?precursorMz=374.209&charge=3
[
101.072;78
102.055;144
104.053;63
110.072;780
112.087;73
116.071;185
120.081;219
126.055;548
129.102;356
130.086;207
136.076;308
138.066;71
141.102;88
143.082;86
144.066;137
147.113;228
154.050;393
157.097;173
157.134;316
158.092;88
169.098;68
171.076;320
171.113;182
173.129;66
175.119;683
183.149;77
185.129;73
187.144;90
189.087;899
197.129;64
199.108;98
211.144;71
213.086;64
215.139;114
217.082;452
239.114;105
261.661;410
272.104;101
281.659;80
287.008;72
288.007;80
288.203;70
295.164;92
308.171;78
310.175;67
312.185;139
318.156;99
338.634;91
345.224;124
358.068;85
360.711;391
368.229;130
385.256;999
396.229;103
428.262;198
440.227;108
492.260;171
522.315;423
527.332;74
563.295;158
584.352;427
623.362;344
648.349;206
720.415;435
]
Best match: SELAPTHPIR
ID confidence: 0.99
Molecular formula: C49H81N15O15 | Backbone bonds with an ion: 8 of 9 | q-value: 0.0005 | Neutral mass: 1119.605 Da | Peptide ends: one end was not made by the enzyme | Order not fixed by the main ion series: S1-E2
Interpreted peaks:
y3	385.26
a2	189.09
imm(H)	110.07
y1	175.12
b2	217.08
y6	720.42
y4	522.32
y4++	261.66
y6++	360.71
y5	623.36
internal LA-CO	157.13
internal PT-CO	171.11
imm(E)	102.06
y5++	312.19
y3-NH3	368.23
internal TH	239.11
y7++	396.23
internal PT	199.11
y1-NH3	158.09
internal AP-CO	141.10
internal PI-CO	183.15
imm(R-NH3)	112.09
internal LA	185.13
internal PI	211.14
y2	288.20
internal AP	169.10

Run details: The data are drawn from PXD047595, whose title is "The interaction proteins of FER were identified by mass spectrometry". The sample is from Arabidopsis thaliana. Protease for the digest: trypsin. Measured on Q Exactive Plus (HCD).